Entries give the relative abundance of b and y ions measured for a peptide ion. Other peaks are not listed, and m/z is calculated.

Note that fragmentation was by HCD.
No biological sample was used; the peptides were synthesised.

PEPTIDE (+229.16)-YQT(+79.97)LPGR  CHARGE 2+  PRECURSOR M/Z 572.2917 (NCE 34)
329.193	100.0 (y3)
442.277	73.0 (y4)
175.119	44.0 (y1)
393.234	29.0 (b1)
521.292	28.0 (b2)
232.140	5.0 (y2)
815.390	4.0 (b4)

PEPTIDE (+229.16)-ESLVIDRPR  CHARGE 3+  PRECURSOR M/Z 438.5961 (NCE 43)
446.245	100.0 (b2)
272.172	67.0 (y2)
175.119	65.0 (y1)
214.640	47.0 (y3^2+)
359.213	47.0 (b1)
559.329	46.0 (b3)
658.397	11.0 (b4)
428.273	9.0 (y3)
478.288	6.0 (y8^2+)
328.696	5.0 (y5^2+)
378.230	5.0 (y6^2+)
543.300	5.0 (y4)
656.384	5.0 (y5)
755.452	3.0 (y6)
434.772	2.0 (y7^2+)
886.508	2.0 (b6)
955.568	1.0 (y8)

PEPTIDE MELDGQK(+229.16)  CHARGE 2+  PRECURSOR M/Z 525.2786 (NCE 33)
261.090	100.0 (b2)
676.383	79.0 (y4)
561.356	77.0 (y3)
376.276	56.0 (y1)
789.467	49.0 (y5)
504.334	16.0 (y2)
374.174	10.0 (b3)
395.237	10.0 (y5^2+)
489.201	7.0 (b4)
918.509	7.0 (y6)
338.695	3.0 (y4^2+)

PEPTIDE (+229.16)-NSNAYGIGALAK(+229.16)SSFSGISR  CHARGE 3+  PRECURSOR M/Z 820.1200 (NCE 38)
175.119	100.0 (y1)
836.410	86.2 (b6)
616.325	67.5 (b4)
1142.620	46.2 (b19^2+)
344.213	42.5 (b1)
779.389	41.3 (b5)
809.969	35.0 (b12^2+)
691.404	28.8 (y11^2+)
545.288	27.5 (b3)
1006.516	27.5 (b8)
755.433	26.2 (y13^2+)
922.017	26.2 (y16^2+)
726.922	21.3 (y12^2+)
957.536	21.3 (y17^2+)
1058.073	21.3 (y19^2+)
1077.553	21.3 (b9)
634.862	20.0 (y10^2+)
1268.716	20.0 (y10)
949.494	18.8 (b7)
431.245	17.5 (b2)
1197.679	17.5 (y9)
753.389	16.2 (y7)
1099.104	16.2 (b18^2+)
432.257	15.0 (y4)
853.486	15.0 (b13^2+)
262.151	13.7 (y2)
599.343	13.7 (y9^2+)
666.357	13.7 (y6)
1042.562	13.7 (b17^2+)
811.975	12.5 (y14^2+)

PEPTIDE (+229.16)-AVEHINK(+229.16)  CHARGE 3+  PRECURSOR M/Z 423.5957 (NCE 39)
529.318	100.0 (b3)
490.319	70.0 (y2)
333.692	31.0 (b4^2+)
376.276	26.0 (y1)
400.276	24.0 (b2)
603.403	18.0 (y3)
666.377	18.0 (b4)
301.207	14.0 (b1)
370.734	4.0 (y4^2+)
740.462	2.0 (y4)
302.205	1.0 (y3^2+)
390.234	1.0 (b5^2+)
447.256	1.0 (b6^2+)

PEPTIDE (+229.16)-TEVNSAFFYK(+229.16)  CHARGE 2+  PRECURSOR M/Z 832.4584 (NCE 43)
460.260	100.0 (b2)
376.276	48.0 (y1)
331.218	39.0 (b1)
760.404	37.0 (b5)
539.339	35.0 (y2)
831.441	34.0 (b6)
673.372	33.0 (b4)
559.329	28.0 (b3)
686.407	21.0 (y3)
978.509	16.0 (b7)
833.476	15.0 (y4)
904.513	6.0 (y5)
991.545	5.0 (y6)
1125.578	4.0 (b8)
1105.588	3.0 (y7)
1204.656	2.0 (y8)

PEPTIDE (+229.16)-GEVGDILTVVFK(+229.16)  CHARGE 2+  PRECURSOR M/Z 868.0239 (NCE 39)
687.351	100.0 (b5)
416.234	67.0 (b2)
376.276	59.0 (y1)
523.344	56.0 (y2)
622.413	33.0 (y3)
800.435	32.0 (b6)
515.303	22.0 (b3)
913.519	21.0 (b7)
287.192	17.0 (b1)
1014.567	15.0 (b8)
721.481	14.0 (y4)
822.529	14.0 (y5)
1113.635	11.0 (b9)
935.613	10.0 (y6)
1212.704	10.0 (b10)
572.324	9.0 (b4)
1048.697	9.0 (y7)
1220.745	5.0 (y9)
1163.724	2.0 (y8)
1319.814	2.0 (y10)
1359.772	2.0 (b11)

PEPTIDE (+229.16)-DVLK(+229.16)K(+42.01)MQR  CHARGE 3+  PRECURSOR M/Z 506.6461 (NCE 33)
542.860	100.0 (b5^2+)
608.380	83.0 (b6^2+)
672.410	82.0 (b7^2+)
587.371	68.0 (y7^2+)
175.119	65.0 (y1)
457.807	63.0 (b4^2+)
345.197	36.0 (b1)
537.836	22.0 (y6^2+)
444.266	16.0 (b2)
557.350	10.0 (b3)
481.294	9.0 (y5^2+)
604.324	8.0 (y4)
303.178	5.0 (y2)
434.218	4.0 (y3)

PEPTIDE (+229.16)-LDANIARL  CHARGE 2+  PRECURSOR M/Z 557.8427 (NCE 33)
458.281	100.0 (b2)
492.295	100.0 (b7^2+)
643.361	100.0 (b4)
657.404	100.0 (y6)
756.445	50.0 (b5)
772.431	50.0 (y7)
343.254	25.0 (b1)
827.482	25.0 (b6)

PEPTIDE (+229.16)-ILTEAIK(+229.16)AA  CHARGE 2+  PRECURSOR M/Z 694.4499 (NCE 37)
343.254	100.0 (b1)
614.407	46.0 (b7^2+)
456.338	41.0 (b2)
518.350	37.0 (y3)
1045.646	28.0 (y8)
757.466	27.0 (b5)
686.429	25.0 (b4)
649.926	22.0 (b8^2+)
702.471	20.0 (y5)
932.561	20.0 (y7)
557.386	16.0 (b3)
870.550	16.0 (b6)
631.434	15.0 (y4)
831.514	10.0 (y6)

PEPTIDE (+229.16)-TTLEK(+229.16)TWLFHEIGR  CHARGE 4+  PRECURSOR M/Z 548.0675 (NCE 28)
716.434	100.0 (b8^2+)
566.853	96.0 (b6^2+)
306.167	88.0 (y5^2+)
659.892	75.0 (b7^2+)
611.326	74.0 (y5)
474.267	72.0 (y4)
789.968	70.0 (b9^2+)
758.394	44.0 (y6)
379.701	41.0 (y6^2+)
572.668	34.0 (b10^3+)
615.682	32.0 (b11^3+)
345.224	29.0 (y3)
516.329	28.0 (b5^2+)
436.243	13.0 (y7^2+)
871.478	12.0 (y7)
232.140	8.0 (y2)
175.119	7.0 (y1)
505.959	6.0 (y10^3+)
545.350	6.0 (b3)
653.377	6.0 (b12^3+)
432.266	4.0 (b2)
529.283	4.0 (y8^2+)
672.384	4.0 (b13^3+)
674.392	3.0 (b4)
331.218	2.0 (b1)

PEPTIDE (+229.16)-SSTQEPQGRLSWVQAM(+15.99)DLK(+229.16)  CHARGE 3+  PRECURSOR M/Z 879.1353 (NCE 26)
489.360	100.0 (y2)
762.383	84.2 (b5)
376.276	47.4 (y1)
843.444	31.6 (b13^2+)
633.341	26.3 (b4)
907.473	26.3 (b14^2+)
317.202	21.1 (b1)
604.387	21.1 (y3)
600.812	15.8 (b9^2+)
793.910	15.8 (b12^2+)
942.992	15.8 (b15^2+)
404.234	10.5 (b2)
505.282	10.5 (b3)
700.870	10.5 (b11^2+)
937.511	10.5 (y14^2+)
987.494	10.5 (b7)
1074.023	10.5 (b17^2+)
1200.617	10.5 (b9)
822.459	5.3 (y5)
950.518	5.3 (y6)
1322.698	5.3 (y9)

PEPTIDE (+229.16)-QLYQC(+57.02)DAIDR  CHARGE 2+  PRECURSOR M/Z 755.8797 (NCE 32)
175.119	100.0 (y1)
474.267	94.0 (y4)
1037.492	69.0 (b6)
358.229	60.0 (b1)
1336.641	49.0 (b9)
1153.531	44.0 (y9)
471.313	39.0 (b2)
1040.447	33.0 (y8)
634.376	32.0 (b3)
1108.529	30.0 (b7)
762.435	25.0 (b4)
877.383	13.0 (y7)
1221.614	10.0 (b8)
290.146	8.0 (y2)
749.325	7.0 (y6)
922.465	7.0 (b5)
589.294	6.0 (y5)

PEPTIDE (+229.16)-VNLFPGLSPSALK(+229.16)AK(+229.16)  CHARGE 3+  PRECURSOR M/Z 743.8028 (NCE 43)
443.282	100.0 (b2)
556.366	70.0 (b3)
329.239	50.0 (b1)
703.434	42.0 (b4)
376.276	29.0 (y1)
447.313	29.0 (y2)
586.892	25.0 (y7^2+)
763.987	13.0 (y11^2+)
857.508	11.0 (b6)
630.408	10.0 (y8^2+)
804.571	10.0 (y3)
1172.777	10.0 (y7)
402.789	6.0 (y3^2+)
494.850	6.0 (y5^2+)
917.655	6.0 (y4)
459.331	5.0 (y4^2+)
970.592	4.0 (b7)
538.366	3.0 (y6^2+)
988.692	3.0 (y5)
1057.624	3.0 (b8)
1075.724	3.0 (y6)
1259.809	3.0 (y8)
686.950	2.0 (y9^2+)
715.461	2.0 (y10^2+)
837.521	2.0 (y12^2+)
1372.893	2.0 (y9)
800.487	1.0 (b5)
927.566	1.0 (b14^2+)
1526.967	1.0 (y11)